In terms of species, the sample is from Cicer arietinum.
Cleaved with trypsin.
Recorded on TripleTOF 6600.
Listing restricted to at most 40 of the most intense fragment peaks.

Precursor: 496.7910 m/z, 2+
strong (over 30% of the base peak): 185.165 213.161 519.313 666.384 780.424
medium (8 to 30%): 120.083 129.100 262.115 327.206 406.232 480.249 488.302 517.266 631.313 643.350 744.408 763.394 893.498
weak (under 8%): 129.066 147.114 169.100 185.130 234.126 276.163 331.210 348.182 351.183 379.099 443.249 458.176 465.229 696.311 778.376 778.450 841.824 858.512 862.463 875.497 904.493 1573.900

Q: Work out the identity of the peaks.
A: 147.114: y1 +K, 406.232: y4 +STA, 519.313: y5 +I, 666.384: y6 +F, 780.424: y7 +N, 893.498: y8 +L, 213.161: b2 +VL, 327.206: b3 +N, 763.394: y7-NH3, 875.497: y8-H2O, 185.165: a2, 120.083: F immonium

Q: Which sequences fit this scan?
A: VLNFISTAK 0.99